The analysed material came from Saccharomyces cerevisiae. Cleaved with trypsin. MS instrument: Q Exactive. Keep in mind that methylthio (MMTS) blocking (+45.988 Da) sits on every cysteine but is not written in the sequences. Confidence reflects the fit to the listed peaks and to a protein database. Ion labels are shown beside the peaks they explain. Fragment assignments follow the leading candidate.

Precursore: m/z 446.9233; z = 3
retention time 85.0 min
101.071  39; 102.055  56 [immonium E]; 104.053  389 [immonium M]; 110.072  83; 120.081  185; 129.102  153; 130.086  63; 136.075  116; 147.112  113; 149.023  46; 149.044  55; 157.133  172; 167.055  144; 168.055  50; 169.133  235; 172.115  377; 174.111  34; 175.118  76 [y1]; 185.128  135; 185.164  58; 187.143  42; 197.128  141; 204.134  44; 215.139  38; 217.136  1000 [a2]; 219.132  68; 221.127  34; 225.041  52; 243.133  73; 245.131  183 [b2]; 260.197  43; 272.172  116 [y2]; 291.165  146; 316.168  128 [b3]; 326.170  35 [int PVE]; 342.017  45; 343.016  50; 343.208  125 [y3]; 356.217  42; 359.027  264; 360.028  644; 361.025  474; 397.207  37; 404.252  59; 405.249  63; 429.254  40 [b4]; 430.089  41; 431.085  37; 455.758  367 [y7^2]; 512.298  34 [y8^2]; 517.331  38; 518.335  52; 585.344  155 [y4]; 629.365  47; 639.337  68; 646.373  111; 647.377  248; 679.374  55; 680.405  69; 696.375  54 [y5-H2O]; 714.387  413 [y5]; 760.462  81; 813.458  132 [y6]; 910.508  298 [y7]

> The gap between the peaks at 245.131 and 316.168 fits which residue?
Observed 71.037, residue mass 71.037, matched to alanine (A).

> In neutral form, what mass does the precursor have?
1337.748 Da, where the mass equals 3 times (m/z − 1.00728).

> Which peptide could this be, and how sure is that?
MIALPVEK[+114.0429]APR
Posterior probability: 90%

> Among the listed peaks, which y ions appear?
y1, y2, y3, y4, y5, y6, y7 and y8.

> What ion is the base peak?
m/z: 217.136 | Ion: a2 | Description: the first 2 residues (MI), charge 1+, minus CO